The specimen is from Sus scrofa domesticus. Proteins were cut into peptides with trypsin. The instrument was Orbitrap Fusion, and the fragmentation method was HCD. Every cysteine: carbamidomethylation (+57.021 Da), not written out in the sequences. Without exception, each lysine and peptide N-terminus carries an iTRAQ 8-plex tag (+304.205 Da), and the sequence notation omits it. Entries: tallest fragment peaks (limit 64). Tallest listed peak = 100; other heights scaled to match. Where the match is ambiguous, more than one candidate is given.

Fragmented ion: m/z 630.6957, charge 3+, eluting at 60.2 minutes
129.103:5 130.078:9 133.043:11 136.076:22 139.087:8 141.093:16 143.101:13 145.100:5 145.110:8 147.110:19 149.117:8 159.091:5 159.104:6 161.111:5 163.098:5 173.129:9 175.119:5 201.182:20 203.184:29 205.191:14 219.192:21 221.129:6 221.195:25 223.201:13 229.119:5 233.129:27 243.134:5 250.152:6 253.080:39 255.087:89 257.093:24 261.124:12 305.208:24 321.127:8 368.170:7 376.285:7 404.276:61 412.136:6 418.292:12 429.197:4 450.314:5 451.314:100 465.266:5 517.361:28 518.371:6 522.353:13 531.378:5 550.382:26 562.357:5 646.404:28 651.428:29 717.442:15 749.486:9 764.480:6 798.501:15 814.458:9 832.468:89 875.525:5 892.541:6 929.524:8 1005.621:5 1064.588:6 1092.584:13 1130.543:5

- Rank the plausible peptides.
  VLEADPYFTVK
Reliability: high, 99%

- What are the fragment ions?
  451.314 [y1], 832.468 [b5], 404.276 [b1], 651.428 [y3], 517.361 [b2], 646.404 [b3], 233.129 [internal PY-28], 550.382 [y2], 136.076 [immonium Y], 717.442 [b4], 798.501 [y4], 1092.584 [b7], 261.124 [internal PY], 814.458 [b5-18], 929.524 [b6], 376.285 [a1], 1064.588 [a7], 243.134 [internal LE], 429.197 [internal LEAD]

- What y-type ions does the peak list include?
  y1, y2, y3 and y4.

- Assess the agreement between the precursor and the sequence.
  The error is -5.7 ppm, given a calculated m/z of 630.6993.